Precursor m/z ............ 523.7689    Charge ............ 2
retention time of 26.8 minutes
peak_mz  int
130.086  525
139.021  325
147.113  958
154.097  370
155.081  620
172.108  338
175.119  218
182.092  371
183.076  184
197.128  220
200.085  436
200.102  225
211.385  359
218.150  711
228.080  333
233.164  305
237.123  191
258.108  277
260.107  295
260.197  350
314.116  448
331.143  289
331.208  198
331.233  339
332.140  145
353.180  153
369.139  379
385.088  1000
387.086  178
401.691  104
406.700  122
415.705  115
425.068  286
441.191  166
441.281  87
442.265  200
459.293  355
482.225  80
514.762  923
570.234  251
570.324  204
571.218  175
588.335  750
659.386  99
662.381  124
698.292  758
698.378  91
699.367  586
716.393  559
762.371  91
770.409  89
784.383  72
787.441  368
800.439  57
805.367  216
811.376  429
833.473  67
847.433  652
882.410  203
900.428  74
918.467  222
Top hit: QAMQEQLAK [99%]
Identified fragments: y1 = 147.113 | prec-H2O 2+ = 514.762 | b6-H2O = 698.292 | y5 = 588.335 | y2 = 218.150 | y7 = 847.433 | y6-NH3 = 699.367 | y6 = 716.393 | y1-NH3 = 130.086 | b3-NH3 = 314.116 | b7-H2O = 811.376 | b2-H2O = 182.092 | y4 = 459.293 | y3 = 331.233 | a2 = 172.108 | internal MQ = 260.107 | b3 = 331.143 | internal QE = 258.108 | b5-H2O = 570.234 | b2 = 200.102 | y8 = 918.467 | y5-H2O = 570.324 | b8-H2O = 882.410 | y4-NH3 = 442.265 | b2-NH3 = 183.076 | b5-NH3 = 571.218 | b4-H2O = 441.191 | y7-NH3 2+ = 415.705 | y6-H2O = 698.378 | y4-H2O = 441.281 | b8 = 900.428

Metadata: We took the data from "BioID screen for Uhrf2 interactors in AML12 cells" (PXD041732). The sample analysed here came from Mus musculus. Proteins were proteolysed with trypsin. Run on Q Exactive HF.